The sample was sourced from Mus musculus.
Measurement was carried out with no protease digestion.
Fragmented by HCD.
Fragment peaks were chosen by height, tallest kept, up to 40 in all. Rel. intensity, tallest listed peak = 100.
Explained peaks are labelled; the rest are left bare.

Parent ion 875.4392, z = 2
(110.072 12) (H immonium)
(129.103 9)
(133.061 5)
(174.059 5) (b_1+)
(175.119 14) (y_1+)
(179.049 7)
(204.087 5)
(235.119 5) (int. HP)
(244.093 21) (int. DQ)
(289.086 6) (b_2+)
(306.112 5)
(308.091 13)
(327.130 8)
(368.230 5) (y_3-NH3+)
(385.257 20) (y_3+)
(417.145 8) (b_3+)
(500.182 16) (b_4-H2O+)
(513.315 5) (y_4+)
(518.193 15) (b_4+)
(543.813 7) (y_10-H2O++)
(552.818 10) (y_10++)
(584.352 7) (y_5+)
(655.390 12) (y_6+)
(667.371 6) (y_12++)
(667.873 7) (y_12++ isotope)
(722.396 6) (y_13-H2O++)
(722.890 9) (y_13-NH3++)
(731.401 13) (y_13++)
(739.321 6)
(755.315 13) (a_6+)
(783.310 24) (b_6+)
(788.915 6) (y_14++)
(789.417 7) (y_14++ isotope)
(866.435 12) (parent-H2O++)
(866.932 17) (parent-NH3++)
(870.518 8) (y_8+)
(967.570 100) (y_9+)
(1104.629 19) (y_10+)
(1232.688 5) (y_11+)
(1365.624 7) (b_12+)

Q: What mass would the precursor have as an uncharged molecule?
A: Using (m/z − 1.00728) × 2, the mass is 1748.864 Da.

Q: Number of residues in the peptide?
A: The peptide has 15 residues.

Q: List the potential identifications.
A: (ac)-MDQTQHPSKAAQPLR
Reliability: 99%

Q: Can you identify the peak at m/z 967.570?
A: m/z 967.570 is y_9+: the last 9 residues (PSKAAQPLR), charge 1+.

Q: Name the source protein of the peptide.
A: Solute carrier organic anion transporter family member 1B2 (Slco1b2, Q9JJL3), residues 1 to 15.

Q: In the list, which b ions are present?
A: b1, b2, b3, b4, b6 and b12.